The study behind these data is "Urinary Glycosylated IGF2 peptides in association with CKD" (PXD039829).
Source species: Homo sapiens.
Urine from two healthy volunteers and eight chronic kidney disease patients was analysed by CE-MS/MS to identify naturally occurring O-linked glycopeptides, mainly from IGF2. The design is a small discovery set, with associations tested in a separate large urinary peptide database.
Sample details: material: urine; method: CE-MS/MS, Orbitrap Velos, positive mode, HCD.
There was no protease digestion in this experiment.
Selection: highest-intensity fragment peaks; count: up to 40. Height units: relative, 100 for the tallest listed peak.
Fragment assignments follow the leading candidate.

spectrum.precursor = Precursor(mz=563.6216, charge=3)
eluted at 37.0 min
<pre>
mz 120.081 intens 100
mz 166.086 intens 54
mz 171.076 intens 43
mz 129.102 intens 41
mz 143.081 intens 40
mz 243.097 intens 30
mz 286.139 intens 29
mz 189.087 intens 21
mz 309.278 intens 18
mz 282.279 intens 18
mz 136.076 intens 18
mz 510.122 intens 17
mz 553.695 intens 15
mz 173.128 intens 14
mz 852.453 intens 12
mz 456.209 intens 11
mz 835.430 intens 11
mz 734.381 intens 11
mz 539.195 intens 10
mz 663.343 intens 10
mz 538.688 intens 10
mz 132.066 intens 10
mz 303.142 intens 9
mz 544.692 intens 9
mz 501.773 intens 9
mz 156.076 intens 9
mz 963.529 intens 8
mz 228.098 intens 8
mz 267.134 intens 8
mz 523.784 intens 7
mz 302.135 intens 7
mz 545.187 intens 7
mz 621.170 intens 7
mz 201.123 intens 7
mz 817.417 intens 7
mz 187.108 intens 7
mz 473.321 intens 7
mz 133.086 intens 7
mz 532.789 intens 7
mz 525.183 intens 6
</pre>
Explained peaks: 120.081: imm. F, 136.076: imm. Y, 166.086: y1+, 267.134: y2+, 302.135: internal TEA, 303.142: b2-NH3+, 523.784: b9-H2O++, 532.789: b9++, 663.343: b5+, 734.381: b6+, 817.417: b7-H2O+, 835.430: b7+, 963.529: b8+
Suggested sequence: YRITEATKTVGSDTF
Assignment confidence: near certain
Modifications: none; Monoisotopic mass: 1687.8417 Da; Precursor error: +0.7 ppm; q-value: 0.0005; Residues the ladder does not order: Y1-E5, V10-D13